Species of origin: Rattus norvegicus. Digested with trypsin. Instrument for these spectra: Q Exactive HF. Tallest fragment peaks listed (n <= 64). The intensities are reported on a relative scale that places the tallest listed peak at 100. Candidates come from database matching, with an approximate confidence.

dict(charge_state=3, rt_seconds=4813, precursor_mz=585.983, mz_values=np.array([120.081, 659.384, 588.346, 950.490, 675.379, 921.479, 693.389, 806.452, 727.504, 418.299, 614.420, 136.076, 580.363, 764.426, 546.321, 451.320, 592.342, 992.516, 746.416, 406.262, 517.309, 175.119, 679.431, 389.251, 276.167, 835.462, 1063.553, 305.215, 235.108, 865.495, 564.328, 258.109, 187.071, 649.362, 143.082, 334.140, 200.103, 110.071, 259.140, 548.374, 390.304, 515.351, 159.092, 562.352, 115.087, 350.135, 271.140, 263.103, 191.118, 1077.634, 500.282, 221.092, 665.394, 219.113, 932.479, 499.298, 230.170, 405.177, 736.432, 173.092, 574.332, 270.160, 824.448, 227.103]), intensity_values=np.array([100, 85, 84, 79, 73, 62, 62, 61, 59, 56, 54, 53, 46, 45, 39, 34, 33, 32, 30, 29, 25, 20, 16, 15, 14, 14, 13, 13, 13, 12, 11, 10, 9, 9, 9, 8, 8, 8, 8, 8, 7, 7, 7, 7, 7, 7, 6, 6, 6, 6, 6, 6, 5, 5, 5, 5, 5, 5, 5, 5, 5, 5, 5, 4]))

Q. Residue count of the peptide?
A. 13 residues.

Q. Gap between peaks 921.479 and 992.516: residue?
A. Taking the difference yields 71.037, in agreement with alanine (A), residue mass 71.037.

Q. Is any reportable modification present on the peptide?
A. Yes. Reportable: a TMTpro tag on the N-terminus.

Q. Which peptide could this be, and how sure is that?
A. (+304.21)-TWTAADFAAQITR
P(correct): 0.99

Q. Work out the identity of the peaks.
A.
y1	175.119
y2	276.167
y3	389.251
y4	517.309
y5	588.346
y6	659.384
y7	806.452
y8	921.479
y9	992.516
y10	1063.553
b1	406.262
b2	592.342
b3	693.389
b4	764.426
b5	835.462
b6	950.490
y2-NH3	259.140
y4-H2O	499.298
y4-NH3	500.282
b2-H2O	574.332
b3-H2O	675.379
b4-H2O	746.416
b6-H2O	932.479
a3	665.394
a4	736.432
internal AA-CO	115.087
internal AA	143.082
internal TA	173.092
internal AD	187.071
internal FA-CO	191.118
internal AQ	200.103
internal FA	219.113
internal DF-CO	235.108
internal AAD	258.109
internal DF	263.103
internal AAQ	271.140
internal ADF	334.140
internal AADF	405.177
imm(F)	120.081
imm(W)	159.092
whole tag	305.215
Likely co-fragmented peptide: (+304.21)-IPVLYGEVEK(+304.21), 3+, precursor 585.69. Ions: y1 451.320, b2 515.351, y2 580.363, b3 614.420, y3 679.431, b4 727.504, y5 865.495